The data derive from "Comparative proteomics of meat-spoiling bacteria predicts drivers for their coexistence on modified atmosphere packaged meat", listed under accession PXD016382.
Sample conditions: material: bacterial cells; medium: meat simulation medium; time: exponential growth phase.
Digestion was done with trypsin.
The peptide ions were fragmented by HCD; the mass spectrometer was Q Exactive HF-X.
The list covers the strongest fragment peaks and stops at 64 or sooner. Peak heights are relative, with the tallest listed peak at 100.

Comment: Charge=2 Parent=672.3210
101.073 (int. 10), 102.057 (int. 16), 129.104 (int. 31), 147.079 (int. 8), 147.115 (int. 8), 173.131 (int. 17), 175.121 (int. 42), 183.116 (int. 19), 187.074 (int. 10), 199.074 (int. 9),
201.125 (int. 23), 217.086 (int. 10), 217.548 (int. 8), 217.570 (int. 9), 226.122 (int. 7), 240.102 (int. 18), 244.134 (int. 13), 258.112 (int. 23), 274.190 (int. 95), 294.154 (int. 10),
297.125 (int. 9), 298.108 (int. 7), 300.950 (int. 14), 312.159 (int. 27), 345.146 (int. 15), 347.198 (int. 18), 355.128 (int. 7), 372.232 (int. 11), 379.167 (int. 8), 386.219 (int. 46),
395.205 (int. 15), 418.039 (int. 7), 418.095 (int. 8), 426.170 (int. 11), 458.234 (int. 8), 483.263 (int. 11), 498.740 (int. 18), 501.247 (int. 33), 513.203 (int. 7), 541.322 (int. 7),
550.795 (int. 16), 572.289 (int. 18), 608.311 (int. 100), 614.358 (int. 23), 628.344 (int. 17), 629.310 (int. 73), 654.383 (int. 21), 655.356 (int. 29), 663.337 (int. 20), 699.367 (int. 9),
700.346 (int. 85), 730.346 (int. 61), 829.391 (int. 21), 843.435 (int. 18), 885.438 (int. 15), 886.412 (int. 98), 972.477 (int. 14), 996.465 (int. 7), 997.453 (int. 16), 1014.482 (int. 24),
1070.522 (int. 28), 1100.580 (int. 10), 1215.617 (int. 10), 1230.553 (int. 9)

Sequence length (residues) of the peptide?
Length: 14 residues.

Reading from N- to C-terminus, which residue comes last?
Arginine (R)

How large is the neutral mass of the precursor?
1342.627 Da, calculated as (m/z − 1.00728) × 2.

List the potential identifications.
LSEQGEAGAN[Deamidated]GGPR
Confidence: 0.99

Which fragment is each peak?
mz,ion
175.12,y1+
386.22,y4+
501.25,y5+
572.29,y6+
629.31,y7+
700.35,y8+
829.39,y9+
886.41,y10+
1014.48,y11+
1230.55,y13+
201.13,b2+
458.23,b4+
996.47,y11-H2O+
997.45,y11-NH3+
183.12,b2-H2O+
312.16,b3-H2O+
173.13,a2+
240.10,int GEA-H2O
258.11,int GEA
345.15,int SEQ
101.07,Q immonium
102.06,E immonium

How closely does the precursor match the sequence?
Theory gives m/z 672.3129; the error is then +12.0 ppm.

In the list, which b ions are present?
b2 and b4.

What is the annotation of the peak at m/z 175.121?
The peak at m/z 175.121 belongs to y1+, i.e. the last residue (R), charge 1+.

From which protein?
DnaJ domain-containing protein (KIJ07_04400, A0ABS7V2S7, Leuconostoc gelidum), residues 167 to 180 (not unique: other genes encoding it, 2).